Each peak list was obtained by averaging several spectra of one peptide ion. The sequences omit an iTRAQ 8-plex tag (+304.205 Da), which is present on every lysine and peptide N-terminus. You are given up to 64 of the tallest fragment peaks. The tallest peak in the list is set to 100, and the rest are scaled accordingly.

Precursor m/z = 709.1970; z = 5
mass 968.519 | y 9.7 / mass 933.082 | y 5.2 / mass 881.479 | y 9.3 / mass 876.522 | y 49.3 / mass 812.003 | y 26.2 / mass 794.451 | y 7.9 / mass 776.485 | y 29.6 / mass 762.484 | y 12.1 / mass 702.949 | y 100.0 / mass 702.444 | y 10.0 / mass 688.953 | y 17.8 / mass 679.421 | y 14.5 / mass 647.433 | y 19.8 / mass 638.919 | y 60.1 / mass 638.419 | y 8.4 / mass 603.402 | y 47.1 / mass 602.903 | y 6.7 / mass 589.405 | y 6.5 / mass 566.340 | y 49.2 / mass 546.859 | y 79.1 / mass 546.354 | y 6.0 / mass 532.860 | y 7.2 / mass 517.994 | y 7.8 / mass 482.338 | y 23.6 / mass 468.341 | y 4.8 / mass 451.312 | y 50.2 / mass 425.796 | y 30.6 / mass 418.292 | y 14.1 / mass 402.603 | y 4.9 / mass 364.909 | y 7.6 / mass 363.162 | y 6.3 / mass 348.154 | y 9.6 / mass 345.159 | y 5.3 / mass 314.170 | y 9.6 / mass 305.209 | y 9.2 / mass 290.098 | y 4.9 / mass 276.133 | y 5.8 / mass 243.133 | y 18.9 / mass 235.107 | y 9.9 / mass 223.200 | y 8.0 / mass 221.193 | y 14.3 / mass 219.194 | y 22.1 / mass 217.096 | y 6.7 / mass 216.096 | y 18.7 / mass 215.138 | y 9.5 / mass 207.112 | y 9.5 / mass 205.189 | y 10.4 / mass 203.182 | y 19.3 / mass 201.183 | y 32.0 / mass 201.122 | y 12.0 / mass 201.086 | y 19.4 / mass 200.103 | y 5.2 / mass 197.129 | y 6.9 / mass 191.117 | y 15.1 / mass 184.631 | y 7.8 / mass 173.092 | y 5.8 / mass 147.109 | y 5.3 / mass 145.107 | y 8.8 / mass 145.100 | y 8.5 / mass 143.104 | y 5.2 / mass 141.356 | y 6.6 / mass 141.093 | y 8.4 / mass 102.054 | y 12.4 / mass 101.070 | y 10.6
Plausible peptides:
1. LKLELAQFAELEAFSQFSSDLDK [0.99]
Modifications: only the fixed ones; Molecular formula: C141[13C]21H257N36[15N]3O48; Calculated monoisotopic mass: 3540.9484 Da; Explained intensity: 71%; Bond coverage: 16 of 22; From protein: ATP synthase subunit alpha, chloroplastic (atpA, P56757); Location: 383-405; Species: Arabidopsis thaliana; Order taken from the database: L11-F17
Peaks accounted for: y1 +K (451.312) | y2 +D (566.340) | y3 +L (679.421) | y4 +D (794.451) | y5 +S (881.479) | y6 +S (968.519) | b1 +L (418.292) | b2++ +K (425.796) | b3++ +L (482.338) | b4++ +E (546.859) | b5++ +L (603.402) | b6++ +A (638.919) | b7++ +Q (702.949) | b8++ +F (776.485) | b9++ +A (812.003) | b10++ +E (876.522) | int(AE-CO) (173.092) | int(AQ) (200.103) | int(AE) (201.086) | int(FS-CO) (207.112) | int(LE-CO) (215.138) | int(SQ) (216.096) | int(FS-H2O) (217.096) | int(FS) (235.107) | int(LE) (243.133) | int(QF) (276.133) | int(SSD) (290.098) | int(ELA) (314.170) | int(FAE) (348.154) | int(FSQ) (363.162) | imm Q (101.070) | imm E (102.054) | cleaved tag (305.209)

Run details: The biological material was derived from Arabidopsis thaliana. Fragmentation type: HCD.